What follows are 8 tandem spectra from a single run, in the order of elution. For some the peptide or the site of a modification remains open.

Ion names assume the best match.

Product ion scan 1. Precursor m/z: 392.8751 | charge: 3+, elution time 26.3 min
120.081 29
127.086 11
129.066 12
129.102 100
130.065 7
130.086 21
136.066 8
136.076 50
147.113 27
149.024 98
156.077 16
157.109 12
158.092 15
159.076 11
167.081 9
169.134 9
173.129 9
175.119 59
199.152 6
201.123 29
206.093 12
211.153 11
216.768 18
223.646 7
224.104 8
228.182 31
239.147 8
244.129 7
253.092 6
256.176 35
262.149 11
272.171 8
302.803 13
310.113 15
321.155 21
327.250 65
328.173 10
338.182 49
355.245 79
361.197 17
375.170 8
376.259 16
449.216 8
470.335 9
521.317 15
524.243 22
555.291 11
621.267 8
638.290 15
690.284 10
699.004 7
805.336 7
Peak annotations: 175.119 is y1 +R; 338.182 is y2 +Y; 524.243 is y4 +GE; 638.290 is y5 +N; 256.176 is b2 +RV; 355.245 is b3 +V; 157.109 is y1-H2O; 158.092 is y1-NH3; 321.155 is y2-NH3; 449.216 is y3-H2O; 621.267 is y5-NH3; 239.147 is b2-NH3; 120.081 is b2-NH3²⁺; 521.317 is b5-H2O; 228.182 is a2; 327.250 is a3; 136.076 is imm Y
Top candidate: RVVPSNGEYR
How sure: confident
Mods: none | Elemental formula: C50H81N17O16 | Explained intensity: 47%

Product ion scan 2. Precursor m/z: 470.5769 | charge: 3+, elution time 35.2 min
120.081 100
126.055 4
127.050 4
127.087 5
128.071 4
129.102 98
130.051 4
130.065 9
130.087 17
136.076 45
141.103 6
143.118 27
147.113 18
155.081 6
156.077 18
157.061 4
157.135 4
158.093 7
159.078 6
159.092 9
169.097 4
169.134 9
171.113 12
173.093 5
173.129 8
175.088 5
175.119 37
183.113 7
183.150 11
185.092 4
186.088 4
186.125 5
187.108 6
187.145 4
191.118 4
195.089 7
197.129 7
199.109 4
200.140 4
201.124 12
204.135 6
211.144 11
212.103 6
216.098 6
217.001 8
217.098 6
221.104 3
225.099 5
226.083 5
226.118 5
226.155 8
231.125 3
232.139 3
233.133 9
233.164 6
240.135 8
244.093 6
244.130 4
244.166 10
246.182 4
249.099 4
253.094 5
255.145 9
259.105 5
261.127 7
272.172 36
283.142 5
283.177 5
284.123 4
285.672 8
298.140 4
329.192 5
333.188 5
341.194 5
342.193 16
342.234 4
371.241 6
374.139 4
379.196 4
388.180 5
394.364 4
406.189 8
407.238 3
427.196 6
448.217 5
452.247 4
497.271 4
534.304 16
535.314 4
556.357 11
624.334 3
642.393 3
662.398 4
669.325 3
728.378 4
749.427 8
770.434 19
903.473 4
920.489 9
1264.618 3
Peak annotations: 175.119 is y1 +R; 272.172 is y2 +P; 371.241 is y3 +V; 186.125 is y3²⁺; 534.304 is y4 +Y; 662.398 is y5 +K; 749.427 is y6 +S; 920.489 is y8 +GN; 158.093 is y1-NH3; 255.145 is y2-NH3; 903.473 is y8-NH3; 374.139 is b3-NH3; 259.105 is internal GNS; 379.196 is internal SKY; 120.081 is imm F; 136.076 is imm Y
Top candidate: FNEVGNSKYVPR
How sure: confident
Mods: none | Elemental formula: C63H96N18O19 | Explained intensity: 32%

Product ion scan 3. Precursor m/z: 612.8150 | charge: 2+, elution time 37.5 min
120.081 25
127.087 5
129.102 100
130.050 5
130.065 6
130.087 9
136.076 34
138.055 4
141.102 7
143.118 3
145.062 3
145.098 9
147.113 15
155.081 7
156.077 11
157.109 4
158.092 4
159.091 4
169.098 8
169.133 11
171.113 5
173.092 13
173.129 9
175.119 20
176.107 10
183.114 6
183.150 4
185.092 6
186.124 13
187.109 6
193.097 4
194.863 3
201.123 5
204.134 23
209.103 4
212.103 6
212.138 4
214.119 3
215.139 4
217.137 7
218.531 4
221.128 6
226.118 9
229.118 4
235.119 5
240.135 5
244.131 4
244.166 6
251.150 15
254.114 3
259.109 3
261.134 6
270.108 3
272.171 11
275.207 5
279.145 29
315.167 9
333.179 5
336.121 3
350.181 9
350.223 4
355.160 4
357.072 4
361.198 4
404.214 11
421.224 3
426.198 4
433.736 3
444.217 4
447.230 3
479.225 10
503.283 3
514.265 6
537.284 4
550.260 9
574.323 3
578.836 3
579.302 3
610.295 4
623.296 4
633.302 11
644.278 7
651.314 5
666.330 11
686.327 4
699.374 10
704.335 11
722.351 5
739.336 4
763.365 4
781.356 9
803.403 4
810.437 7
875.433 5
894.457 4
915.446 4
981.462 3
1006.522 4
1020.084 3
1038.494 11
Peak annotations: 147.113 is y1 +K; 204.134 is y2 +G; 333.179 is y3 +E; 404.214 is y4 +A; 503.283 is y5 +V; 574.323 is y6 +A; 875.433 is y9 +EAT; 279.145 is b2 +[Formyl]-LH; 350.181 is b3 +A; 479.225 is b4 +E; 550.260 is b5 +A; 651.314 is b6 +T; 722.351 is b7 +A; 129.102 is y1-H2O; 130.087 is y1-NH3; 186.124 is y2-H2O; 187.109 is y2-NH3; 315.167 is y3-H2O; 261.134 is b2-H2O; 633.302 is b6-H2O; 704.335 is b7-H2O; 803.403 is b8-H2O; 251.150 is a2; 226.118 is internal ATA-H2O; 244.131 is internal ATA
Top candidate: [Formyl]-LHAEATAVAEGK
How sure: fairly confident
Mods: formylation on the N-terminus | Elemental formula: C52H85N15O19 | Explained intensity: 42%

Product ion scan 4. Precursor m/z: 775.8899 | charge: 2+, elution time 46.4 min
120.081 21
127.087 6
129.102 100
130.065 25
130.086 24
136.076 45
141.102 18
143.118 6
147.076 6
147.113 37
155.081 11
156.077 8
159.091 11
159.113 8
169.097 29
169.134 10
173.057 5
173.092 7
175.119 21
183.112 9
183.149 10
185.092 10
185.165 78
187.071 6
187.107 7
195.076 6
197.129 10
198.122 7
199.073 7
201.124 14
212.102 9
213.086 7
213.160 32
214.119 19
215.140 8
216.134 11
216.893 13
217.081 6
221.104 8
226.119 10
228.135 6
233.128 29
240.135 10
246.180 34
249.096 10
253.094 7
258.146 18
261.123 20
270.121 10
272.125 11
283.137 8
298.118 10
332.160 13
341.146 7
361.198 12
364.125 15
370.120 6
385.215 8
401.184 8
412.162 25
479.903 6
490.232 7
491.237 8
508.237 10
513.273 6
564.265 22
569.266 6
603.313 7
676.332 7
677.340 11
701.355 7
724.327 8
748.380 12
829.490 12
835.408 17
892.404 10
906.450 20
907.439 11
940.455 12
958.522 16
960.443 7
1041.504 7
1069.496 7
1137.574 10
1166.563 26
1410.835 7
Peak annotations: 147.113 is y1 +K; 564.265 is y6; 677.340 is y7 +I; 748.380 is y8 +A; 835.408 is y9 +S; 906.450 is y10 +A; 1069.496 is y11 +Y; 1166.563 is y12 +P; 213.160 is b2 +IV; 385.215 is b4 +GD; 129.102 is y1-H2O; 130.086 is y1-NH3; 216.134 is y2-H2O; 185.165 is a2; 272.125 is internal VGD; 332.160 is internal PYA; 603.313 is internal PYASAI; 136.076 is imm Y
Top candidate: IVGDPYASAIS[Formyl]ASGSK
How sure: doubtful
Next best: IVGDPYASAISAS[Formyl]GSK, doubtful; IVGDPYASAISASGS[Formyl]K, doubtful
The site of the modification is ambiguous.

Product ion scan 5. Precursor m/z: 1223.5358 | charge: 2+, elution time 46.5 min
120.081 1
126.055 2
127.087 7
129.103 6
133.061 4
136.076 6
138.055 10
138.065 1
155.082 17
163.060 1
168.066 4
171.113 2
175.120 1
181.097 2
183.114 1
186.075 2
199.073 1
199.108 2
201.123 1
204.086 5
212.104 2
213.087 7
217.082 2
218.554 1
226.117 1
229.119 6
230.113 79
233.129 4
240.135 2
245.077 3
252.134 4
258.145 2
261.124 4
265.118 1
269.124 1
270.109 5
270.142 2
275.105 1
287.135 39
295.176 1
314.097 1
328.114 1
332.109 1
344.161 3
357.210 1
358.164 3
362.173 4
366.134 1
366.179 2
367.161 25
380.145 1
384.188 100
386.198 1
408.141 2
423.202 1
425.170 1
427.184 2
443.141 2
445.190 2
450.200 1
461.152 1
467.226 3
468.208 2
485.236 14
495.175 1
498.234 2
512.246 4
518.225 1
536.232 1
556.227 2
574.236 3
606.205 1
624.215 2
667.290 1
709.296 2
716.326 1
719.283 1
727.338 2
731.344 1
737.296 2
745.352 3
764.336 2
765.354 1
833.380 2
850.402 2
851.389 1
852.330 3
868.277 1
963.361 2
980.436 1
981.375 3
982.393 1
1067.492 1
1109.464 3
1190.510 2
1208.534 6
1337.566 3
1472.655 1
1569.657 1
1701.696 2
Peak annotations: 133.061 is y1 +N; 230.113 is y2 +P; 287.135 is y3 +G; 384.188 is y4 +P; 485.236 is y5 +T; 745.352 is y7 +PY; 229.119 is b2 +LD; 358.164 is b3 +E; 445.190 is b4 +S; 574.236 is b5 +E; 737.296 is b6 +Y; 852.330 is b7 +D; 981.375 is b8 +E; 1109.464 is b9 +K; 1208.534 is b10 +V; 1337.566 is b11 +E; 1701.696 is b14 +YSN; 212.104 is y2-H2O; 213.087 is y2-NH3; 269.124 is y3-H2O; 270.109 is y3-NH3; 366.179 is y4-H2O; 367.161 is y4-NH3; 467.226 is y5-H2O; 468.208 is y5-NH3; 727.338 is y7-H2O; 427.184 is b4-H2O; 556.227 is b5-H2O; 719.283 is b6-H2O; 963.361 is b8-H2O; 1190.510 is b10-H2O; 1569.657 is b13-H2O; 201.123 is a2; 127.087 is internal PG-CO; 155.082 is internal PG; 171.113 is internal TP-CO; 181.097 is internal TP-H2O; 199.073 is internal ES-H2O; 199.108 is internal TP; 217.082 is internal ES; 233.129 is internal PY-CO; 240.135 is internal EK-H2O; 245.077 is internal DE; 252.134 is internal PGP; 258.145 is internal EK; 261.124 is internal PY; 265.118 is internal YT; 314.097 is internal DES-H2O; 332.109 is internal DES; 344.161 is internal PYT-H2O; 362.173 is internal PYT; 380.145 is internal SEY; 408.141 is internal EYD; 461.152 is internal DESE; 495.175 is internal SEYD; 536.232 is internal YDEK; 136.076 is imm Y
Top candidate: LDESEYDEKVEYSNPYTPGPN
How sure: confident
Mods: none | Elemental formula: C107H152N24O42 | Explained intensity: 84%

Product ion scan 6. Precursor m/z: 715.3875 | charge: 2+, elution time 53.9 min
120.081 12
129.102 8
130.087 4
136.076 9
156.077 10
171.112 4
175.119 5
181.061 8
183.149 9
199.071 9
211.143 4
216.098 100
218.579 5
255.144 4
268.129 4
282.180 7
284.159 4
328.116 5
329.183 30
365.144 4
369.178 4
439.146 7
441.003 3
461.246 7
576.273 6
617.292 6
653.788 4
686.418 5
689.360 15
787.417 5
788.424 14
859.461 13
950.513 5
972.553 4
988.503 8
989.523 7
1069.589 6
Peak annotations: 175.119 is y1 +R; 461.246 is y4 +NTA; 576.273 is y5 +D; 689.360 is y6 +L; 788.424 is y7 +V; 859.461 is y8 +A; 972.553 is y9 +L; 1069.589 is y10 +P
Top candidate: KDDPLAVLDNTAR via the M+2 peak
How sure: fairly confident
Mods: none | Elemental formula: C60H102N18O22 | Explained intensity: 19%

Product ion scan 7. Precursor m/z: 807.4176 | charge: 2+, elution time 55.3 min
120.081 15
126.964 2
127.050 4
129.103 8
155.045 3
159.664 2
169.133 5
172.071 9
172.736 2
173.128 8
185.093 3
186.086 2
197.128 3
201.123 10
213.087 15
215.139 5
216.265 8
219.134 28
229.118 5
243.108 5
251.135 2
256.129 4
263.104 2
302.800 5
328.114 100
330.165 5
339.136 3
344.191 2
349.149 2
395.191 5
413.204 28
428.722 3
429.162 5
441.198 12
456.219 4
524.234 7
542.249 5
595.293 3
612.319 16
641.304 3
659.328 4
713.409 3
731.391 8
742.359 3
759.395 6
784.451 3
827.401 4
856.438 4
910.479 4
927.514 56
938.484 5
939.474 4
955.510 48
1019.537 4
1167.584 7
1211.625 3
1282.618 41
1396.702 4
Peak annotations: 219.134 is y2 +TV; 659.328 is y6; 172.071 is b2 +GN; 243.108 is b3 +A; 456.219 is b5 +NV; 612.319 is b6 +R; 759.395 is b7 +F; 856.438 is b8 +P; 428.722 is b8²⁺; 955.510 is b9 +V; 1167.584 is b11 +PD; 1282.618 is b12 +D; 201.123 is y2-H2O; 641.304 is y6-H2O; 155.045 is b2-NH3; 339.136 is b4-H2O; 595.293 is b6-NH3; 742.359 is b7-NH3; 938.484 is b9-NH3; 731.391 is a7; 927.514 is a9; 328.114 is internal PDD; 330.165 is internal DIT; 441.198 is internal PDDI; 524.234 is internal PVPDD; 120.081 is imm F
Top candidate: GNANVRFPVPDDITV
How sure: confident
Mods: none | Elemental formula: C71H112N20O23 | Explained intensity: 71%

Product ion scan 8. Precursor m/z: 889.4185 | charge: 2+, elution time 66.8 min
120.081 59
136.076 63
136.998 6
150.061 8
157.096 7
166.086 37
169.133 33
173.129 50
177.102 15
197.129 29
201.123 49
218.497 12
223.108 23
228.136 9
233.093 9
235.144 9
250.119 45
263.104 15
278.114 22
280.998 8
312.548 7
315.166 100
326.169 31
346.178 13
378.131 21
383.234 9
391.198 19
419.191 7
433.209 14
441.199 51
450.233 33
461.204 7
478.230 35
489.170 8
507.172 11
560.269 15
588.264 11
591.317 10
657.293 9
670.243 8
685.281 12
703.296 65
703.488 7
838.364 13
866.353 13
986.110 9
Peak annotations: 166.086 is y1 +F; 223.108 is y2 +G; 201.123 is b2 +SL; 315.166 is b3 +N; 478.230 is b4 +Y; 591.317 is b5 +I; 461.204 is b4-NH3; 173.129 is a2; 450.233 is a4; 157.096 is internal VG; 169.133 is internal PV-CO; 197.129 is internal PV; 228.136 is internal LN; 250.119 is internal NY-CO; 263.104 is internal DF; 278.114 is internal NY; 326.169 is internal PVE; 378.131 is internal DFD; 391.198 is internal LNY; 441.199 is internal PVED; 507.172 is internal EDFD; 588.264 is internal PVEDF; 703.296 is internal PVEDFD; 120.081 is imm F; 136.076 is imm Y
Top candidate: SLNYIPVEDFDYVGF
How sure: fairly confident
Mods: none | Elemental formula: C85H116N16O26 | Explained intensity: 80%

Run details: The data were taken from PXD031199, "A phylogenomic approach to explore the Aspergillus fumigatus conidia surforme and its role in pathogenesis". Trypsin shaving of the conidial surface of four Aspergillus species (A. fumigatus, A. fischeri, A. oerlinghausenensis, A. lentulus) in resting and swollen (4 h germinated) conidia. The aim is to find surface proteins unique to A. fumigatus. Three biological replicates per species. Trypsin shaving of 1e9 conidia for 5 min at 37 C, filtered, acidified, dried; nanoLC (C18, 90 min gradient) on Q Exactive HF, Top15 DDA, positive mode. Sample conditions: material: conidial surface peptides (trypsin shaving); medium: potato dextrose agar. Proteins were proteolysed with trypsin. Which instrument? Q Exactive HF.